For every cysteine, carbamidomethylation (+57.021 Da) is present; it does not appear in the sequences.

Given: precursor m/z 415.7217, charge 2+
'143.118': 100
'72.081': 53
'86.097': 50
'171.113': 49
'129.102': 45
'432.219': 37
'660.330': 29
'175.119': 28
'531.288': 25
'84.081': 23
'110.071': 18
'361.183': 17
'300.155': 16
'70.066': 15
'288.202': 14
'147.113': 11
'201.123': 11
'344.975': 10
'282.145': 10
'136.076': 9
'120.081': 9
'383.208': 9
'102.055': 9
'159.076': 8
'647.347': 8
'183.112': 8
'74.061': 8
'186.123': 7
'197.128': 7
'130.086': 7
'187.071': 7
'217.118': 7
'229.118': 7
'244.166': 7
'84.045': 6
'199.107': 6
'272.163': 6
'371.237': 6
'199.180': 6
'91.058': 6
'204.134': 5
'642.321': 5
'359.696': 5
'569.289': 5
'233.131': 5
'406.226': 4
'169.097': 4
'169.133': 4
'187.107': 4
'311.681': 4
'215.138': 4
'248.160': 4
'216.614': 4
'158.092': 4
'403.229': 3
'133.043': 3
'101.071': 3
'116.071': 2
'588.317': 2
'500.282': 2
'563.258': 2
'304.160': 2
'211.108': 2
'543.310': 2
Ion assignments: y1 +R = 175.119, y2 +E = 304.160, y3 +G = 361.183, y4 +A = 432.219, y4^2+ = 216.614, y5 +V = 531.288, y6 +E = 660.330, b2 +AV = 171.113, b3 +E = 300.155, y1-NH3 = 158.092, y6-H2O = 642.321, b3-H2O = 282.145, a2 = 143.118, a3 = 272.163, int(GE-CO) = 159.076, int(GE) = 187.071, int(VE-CO) = 201.123, int(VE-H2O) = 211.108, int(VE) = 229.118, immonium V = 72.081, immonium E-H2O = 84.045, immonium E = 102.055
What it could be:
1) AVEVAGER: firm, 99%
Mods: none
Formula: C34H59N11O13
Calculated mass: 829.4294 Da
Mass error: -0.6 ppm
Cleavages seen: 6 of 7
Organism: Nasonia vitripennis
Stretches of unproven order: A1-V2

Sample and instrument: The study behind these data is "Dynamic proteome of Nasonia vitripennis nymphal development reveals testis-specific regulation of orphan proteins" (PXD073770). The sample was obtained from Nasonia vitripennis. Peptides were generated by digestion with trypsin. What were the spectra measured on? Q Exactive HF.